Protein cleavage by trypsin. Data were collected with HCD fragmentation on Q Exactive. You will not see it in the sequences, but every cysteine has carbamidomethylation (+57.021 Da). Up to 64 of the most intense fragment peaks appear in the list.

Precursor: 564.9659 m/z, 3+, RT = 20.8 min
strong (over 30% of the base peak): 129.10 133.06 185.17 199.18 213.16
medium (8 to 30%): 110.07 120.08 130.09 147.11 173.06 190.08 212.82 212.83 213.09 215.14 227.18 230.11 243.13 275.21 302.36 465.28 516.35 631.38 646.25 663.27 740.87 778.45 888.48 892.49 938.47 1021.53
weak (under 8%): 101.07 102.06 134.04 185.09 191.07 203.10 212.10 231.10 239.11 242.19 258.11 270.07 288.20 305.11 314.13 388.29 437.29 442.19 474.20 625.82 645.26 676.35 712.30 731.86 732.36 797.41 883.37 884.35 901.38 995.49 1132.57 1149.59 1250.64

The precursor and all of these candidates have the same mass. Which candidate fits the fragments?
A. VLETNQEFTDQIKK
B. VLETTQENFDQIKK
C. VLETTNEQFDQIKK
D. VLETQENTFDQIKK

B - VLETTQENFDQIKK.

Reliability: high, 99%
Ions assigned:
147.11: y1
275.21: y2
388.29: y3
516.35: y4
631.38: y5
778.45: y6
892.49: y7
1021.53: y8
1149.59: y9
1250.64: y10
625.82: y10^2
676.35: y11^2
740.87: y12^2
797.41: y13^2
213.16: b2
129.10: y1-H2O
130.09: y1-NH3
1132.57: y9-NH3
731.86: y12-H2O^2
185.17: a2
185.09: int(TT-H2O)
203.10: int(TT)
212.10: int(TQ-H2O)
213.09: int(ET-H2O)
215.14: int(LE-CO)
230.11: int(TQ)
231.10: int(ET)
242.19: int(IK)
243.13: int(LE)
258.11: int(QE)
101.07: imm Q
102.06: imm E
120.08: imm F
732.36: y12-H2O^2 13C